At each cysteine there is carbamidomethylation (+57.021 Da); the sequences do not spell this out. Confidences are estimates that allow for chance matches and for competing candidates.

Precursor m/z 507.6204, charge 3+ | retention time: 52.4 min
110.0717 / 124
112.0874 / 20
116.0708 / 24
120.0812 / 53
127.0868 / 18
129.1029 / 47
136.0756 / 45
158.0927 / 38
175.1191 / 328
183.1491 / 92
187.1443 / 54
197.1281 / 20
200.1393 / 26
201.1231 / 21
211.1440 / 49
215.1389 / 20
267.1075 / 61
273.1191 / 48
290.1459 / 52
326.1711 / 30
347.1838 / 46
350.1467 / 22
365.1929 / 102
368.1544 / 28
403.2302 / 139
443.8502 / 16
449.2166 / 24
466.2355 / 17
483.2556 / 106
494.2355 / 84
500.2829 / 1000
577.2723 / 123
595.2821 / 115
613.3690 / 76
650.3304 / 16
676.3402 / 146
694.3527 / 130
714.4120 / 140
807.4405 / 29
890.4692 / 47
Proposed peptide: NLHETVLTLPLDR
Assignment confidence: 99%
Precursor error: +2.3 ppm; Backbone bonds with an ion: 10 of 12; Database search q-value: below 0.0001; Protein match: Hydrolase, TatD family (FUT82_06230, A0A0B7GR35); Position in protein: 186-198; Neutral mass: 1519.839 Da
What each peak is: Imm-H 110.0717, Imm-R-17 112.0874, y1-17 158.0927, y1 175.1191, internal LP-28 183.1491, internal LT-28 187.1443, internal LT-18 197.1281, a2 200.1393, internal TV 201.1231, internal LP 211.1440, internal LT 215.1389, internal HE 267.1075, y2-17 273.1191, y2 290.1459, internal PLD 326.1711, b3-18 347.1838, internal HET-18 350.1467, b3 365.1929, internal HET 368.1544, y3 403.2302, y4-17 483.2556, b4 494.2355, y4 500.2829, b5-18 577.2723, b5 595.2821, y5 613.3690, b6-18 676.3402, b6 694.3527, y6 714.4120, b7 807.4405, b8-18 890.4692

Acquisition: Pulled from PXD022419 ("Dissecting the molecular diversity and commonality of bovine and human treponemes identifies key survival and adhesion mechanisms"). Digestion of the proteins employed trypsin. MS instrument: Q Exactive.